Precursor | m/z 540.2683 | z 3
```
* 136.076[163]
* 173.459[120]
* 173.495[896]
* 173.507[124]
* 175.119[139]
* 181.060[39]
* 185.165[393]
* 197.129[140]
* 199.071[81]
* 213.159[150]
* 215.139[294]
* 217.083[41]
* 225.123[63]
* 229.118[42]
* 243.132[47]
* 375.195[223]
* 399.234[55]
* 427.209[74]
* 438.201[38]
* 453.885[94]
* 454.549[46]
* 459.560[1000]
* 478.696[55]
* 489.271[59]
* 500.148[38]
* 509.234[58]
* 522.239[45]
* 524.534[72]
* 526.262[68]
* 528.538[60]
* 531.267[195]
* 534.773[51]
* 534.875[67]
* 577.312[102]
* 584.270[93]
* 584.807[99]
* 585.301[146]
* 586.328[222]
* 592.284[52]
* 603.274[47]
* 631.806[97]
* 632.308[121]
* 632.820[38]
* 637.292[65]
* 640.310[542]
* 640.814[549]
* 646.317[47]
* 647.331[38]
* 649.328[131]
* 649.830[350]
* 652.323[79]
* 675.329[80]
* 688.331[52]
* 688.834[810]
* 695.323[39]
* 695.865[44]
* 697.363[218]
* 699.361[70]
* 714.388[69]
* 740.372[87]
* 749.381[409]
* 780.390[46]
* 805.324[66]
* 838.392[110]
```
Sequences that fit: {"ELPPDQAQYC(cm)IKR": "90%"}
Theoretical neutral mass: 1617.7821 Da | Precursor mass error: +0.6 ppm | Share of listed intensity explained: 41% | Backbone bonds with an ion: 5 of 12 | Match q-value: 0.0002 | Protein: F-actin cross-linking protein (ACTN2, F1RHL9) | Residues: 853-865 | Taxon: Sus scrofa | Neutral mass: 1617.783 Da
Marked peaks:
136.076: Imm-Y
175.119: y1
215.139: a2
225.123: b2-H2O
243.132: b2
427.209: y10+++
438.201: internal-PPDQ
459.560: y11+++
509.234: internal-PPDQA
577.312: y4
637.292: internal-PPDQAQ
640.310: y10++
640.814: y10++ isotope
688.834: y11++
740.372: y5

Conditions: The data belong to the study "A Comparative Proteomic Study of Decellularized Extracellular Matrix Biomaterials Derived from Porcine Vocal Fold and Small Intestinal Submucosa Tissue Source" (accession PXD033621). Sample organism: Sus scrofa. The sample: material: vocal fold; treatment: native (not decellularized). Proteolysis was carried out with trypsin. Spectra from Orbitrap Fusion.